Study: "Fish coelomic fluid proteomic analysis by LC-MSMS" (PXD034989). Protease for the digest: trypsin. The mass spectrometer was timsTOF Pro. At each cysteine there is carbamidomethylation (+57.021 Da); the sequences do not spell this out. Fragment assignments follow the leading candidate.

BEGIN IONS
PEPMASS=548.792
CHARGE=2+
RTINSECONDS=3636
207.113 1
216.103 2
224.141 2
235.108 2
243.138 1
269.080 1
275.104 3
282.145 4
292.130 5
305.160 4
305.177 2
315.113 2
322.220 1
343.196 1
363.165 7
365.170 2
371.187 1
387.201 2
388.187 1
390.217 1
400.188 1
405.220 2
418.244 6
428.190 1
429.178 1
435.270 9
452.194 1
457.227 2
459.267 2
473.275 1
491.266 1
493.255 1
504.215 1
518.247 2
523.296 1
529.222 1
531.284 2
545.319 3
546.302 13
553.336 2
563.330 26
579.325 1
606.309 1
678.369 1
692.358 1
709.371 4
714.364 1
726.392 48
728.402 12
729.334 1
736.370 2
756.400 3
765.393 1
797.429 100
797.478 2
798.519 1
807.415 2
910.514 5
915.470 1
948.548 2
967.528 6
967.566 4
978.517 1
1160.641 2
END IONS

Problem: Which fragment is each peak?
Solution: y_3 435.270, y_4 563.330, y_5 726.392, y_6 797.429, y_7 910.514, y_8 967.528, b_4 371.187, y_2-NH3 305.160, y_3-NH3 418.244, y_4-H2O 545.319, y_4-NH3 546.302, y_5-NH3 709.371, b_3-H2O 282.145, a_4 343.196, int AY-CO 207.113, int AY 235.108, int YQ 292.130, int AYQ 363.165

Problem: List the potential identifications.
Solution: EGIAYQIFR [very strong, 99%]

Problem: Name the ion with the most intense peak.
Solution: The signal at m/z 797.429 corresponds to y_6, namely the last 6 residues (AYQIFR), charge 1+.

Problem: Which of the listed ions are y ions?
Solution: y3, y4, y5, y6, y7 and y8.